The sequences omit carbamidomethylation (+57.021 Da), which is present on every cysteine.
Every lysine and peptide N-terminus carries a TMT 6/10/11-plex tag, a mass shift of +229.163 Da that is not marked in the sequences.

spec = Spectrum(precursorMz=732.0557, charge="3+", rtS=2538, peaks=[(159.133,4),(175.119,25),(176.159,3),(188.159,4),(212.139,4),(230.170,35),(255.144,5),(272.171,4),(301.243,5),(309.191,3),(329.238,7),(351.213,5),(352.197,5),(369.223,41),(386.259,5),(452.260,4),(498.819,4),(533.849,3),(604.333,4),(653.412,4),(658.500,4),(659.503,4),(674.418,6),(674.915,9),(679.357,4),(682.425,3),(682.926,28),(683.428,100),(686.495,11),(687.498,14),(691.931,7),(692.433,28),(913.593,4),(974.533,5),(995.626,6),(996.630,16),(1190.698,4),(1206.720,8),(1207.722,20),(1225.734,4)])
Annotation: 974.533 y_7 | 230.170 whole tag
Proposed peptides:
- AM(ox)HT(ph)PKPSVGEEK | 60%
Observed mass: 2193.145 Da

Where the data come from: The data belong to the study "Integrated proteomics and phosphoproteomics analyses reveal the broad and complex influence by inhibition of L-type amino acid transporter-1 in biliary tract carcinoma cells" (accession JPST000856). The sample analysed here came from Homo sapiens. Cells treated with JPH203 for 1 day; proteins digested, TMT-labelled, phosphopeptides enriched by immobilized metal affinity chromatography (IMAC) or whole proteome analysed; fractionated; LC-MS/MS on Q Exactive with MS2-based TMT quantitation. Sample conditions: strain: KKU-100; material: biliary tract cancer cells; extract: IMAC phosphopeptide enrichment. Digestion enzyme: trypsin. Instrument = Q Exactive.